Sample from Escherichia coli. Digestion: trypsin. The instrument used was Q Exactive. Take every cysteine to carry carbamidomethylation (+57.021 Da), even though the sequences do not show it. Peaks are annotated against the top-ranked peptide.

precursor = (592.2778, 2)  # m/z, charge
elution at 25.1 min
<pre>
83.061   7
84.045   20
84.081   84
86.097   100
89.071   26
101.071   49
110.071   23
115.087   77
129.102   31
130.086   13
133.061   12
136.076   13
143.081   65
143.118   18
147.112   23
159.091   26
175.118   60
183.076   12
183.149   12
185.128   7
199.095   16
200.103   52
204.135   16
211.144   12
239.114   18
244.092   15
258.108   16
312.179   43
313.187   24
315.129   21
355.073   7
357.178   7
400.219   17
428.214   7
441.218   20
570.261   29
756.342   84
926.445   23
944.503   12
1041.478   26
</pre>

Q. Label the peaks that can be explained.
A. 175.118 is y(1); 312.179 is y(2); 441.218 is y(3); 570.261 is y(4); 756.342 is y(5); 926.445 is y(7); 1041.478 is y(8); 143.081 is b(2); 258.108 is b(3); 315.129 is b(4); 428.214 is b(5); 115.087 is a(2); 400.219 is a(5); 244.092 is internal ADG; 357.178 is internal ADGL; 84.045 is immonium E-H2O; 86.097 is immonium L/I; 110.071 is immonium H; 159.091 is immonium W

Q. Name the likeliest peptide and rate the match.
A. AADGLWEEHR
How sure: almost certain, 99%

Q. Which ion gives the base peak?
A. That peak, m/z 86.097, is immonium L/I: the immonium ion of leucine or isoleucine.

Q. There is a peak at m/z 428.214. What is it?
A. The peak at m/z 428.214 is assigned to b(5), which represents the first 5 residues (AADGL), charge 1+.